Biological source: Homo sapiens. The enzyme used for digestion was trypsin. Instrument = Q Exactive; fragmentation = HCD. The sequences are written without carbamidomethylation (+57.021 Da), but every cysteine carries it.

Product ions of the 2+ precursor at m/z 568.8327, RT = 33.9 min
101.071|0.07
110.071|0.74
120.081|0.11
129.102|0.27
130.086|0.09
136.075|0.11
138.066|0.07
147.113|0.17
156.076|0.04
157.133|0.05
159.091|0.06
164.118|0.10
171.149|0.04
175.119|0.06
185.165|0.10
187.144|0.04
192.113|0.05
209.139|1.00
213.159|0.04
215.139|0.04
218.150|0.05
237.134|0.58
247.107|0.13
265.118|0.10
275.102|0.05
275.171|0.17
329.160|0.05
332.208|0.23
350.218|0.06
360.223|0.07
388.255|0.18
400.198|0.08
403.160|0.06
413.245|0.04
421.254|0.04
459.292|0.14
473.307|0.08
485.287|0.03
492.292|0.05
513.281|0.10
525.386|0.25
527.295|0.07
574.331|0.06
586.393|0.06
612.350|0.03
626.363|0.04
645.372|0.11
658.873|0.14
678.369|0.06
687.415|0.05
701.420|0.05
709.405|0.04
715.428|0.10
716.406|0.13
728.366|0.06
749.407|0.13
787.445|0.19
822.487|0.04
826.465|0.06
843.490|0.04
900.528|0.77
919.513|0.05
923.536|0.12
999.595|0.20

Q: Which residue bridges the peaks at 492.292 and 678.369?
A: The two peaks differ by 186.077; this matches tryptophan (W), residue mass 186.079.

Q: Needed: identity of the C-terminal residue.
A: Lysine (K)

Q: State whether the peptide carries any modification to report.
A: Negative.

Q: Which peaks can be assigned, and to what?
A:
mz,ion
110.071,immonium H
129.102,y1-H2O
130.086,y1-NH3
147.113,y1
159.091,immonium W
185.165,int. VL-CO
209.139,a2
213.159,int. VL
218.150,y2
237.134,b2
275.171,y3
329.160,int. AAW
332.208,b3-H2O
350.218,b3
388.255,y4
400.198,int. AAWA
421.254,b4
459.292,y5
492.292,b5
645.372,y6
678.369,b6
716.406,y7
749.407,b7
787.445,y8
900.528,y9
919.513,b9
999.595,y10

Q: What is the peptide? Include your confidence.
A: {"HVLAAWALGAK": "very high"}
Further peaks fit a co-eluting peptide: EYQELLNVK, 2+, precursor 568.30. Ions: y3 360.223, y4 473.307, y5 586.393, y6 715.428, y7 843.490